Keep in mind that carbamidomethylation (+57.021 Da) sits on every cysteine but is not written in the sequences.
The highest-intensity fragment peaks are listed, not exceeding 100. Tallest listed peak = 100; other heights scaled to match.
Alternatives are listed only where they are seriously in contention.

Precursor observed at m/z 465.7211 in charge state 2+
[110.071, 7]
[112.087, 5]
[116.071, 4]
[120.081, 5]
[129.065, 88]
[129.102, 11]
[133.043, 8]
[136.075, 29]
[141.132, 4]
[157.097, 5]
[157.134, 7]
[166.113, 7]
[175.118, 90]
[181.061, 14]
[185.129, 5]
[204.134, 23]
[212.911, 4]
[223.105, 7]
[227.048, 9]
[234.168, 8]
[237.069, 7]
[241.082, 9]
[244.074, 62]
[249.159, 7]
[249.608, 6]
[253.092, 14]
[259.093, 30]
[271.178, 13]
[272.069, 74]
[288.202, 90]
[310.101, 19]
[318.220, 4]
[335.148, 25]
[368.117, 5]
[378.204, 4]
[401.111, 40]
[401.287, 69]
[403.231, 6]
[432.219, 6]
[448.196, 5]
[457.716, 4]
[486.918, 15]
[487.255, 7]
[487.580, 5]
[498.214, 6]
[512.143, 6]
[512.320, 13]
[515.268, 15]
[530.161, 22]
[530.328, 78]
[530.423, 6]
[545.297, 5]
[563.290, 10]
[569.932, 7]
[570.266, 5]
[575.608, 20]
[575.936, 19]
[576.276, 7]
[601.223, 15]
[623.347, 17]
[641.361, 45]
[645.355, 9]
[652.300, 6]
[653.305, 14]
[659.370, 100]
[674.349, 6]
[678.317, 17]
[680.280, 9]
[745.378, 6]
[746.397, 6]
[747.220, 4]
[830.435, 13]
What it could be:
  (pyro)-ECEEIIR: highly likely, 90%
Modified residues: cyclisation to pyroglutamate on the N-terminus | Precursor error: -0.0 ppm | Intensity explained: 54% | Organism: Homo sapiens | Stretches of unproven order: E1-C2
Annotated peaks:
- immonium R-NH3, 112.087
- immonium C(cam), 133.043
- y(1), 175.118
- int EE-H2O, 241.082
- a(2), 244.074
- int EE, 259.093
- y(2)-NH3, 271.178
- b(2), 272.069
- y(2), 288.202
- b(3), 401.111
- y(3), 401.287
- b(4)-H2O, 512.143
- y(4)-H2O, 512.320
- y(4), 530.328
- y(5)-H2O, 641.361
- y(5), 659.370

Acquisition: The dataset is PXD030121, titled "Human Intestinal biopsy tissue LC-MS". Organism: Homo sapiens. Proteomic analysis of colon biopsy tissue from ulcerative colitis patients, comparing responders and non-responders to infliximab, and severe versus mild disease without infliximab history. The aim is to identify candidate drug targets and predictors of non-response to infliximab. Enzyme: trypsin. MS2 spectra: HCD, acquired on Orbitrap Exploris 480.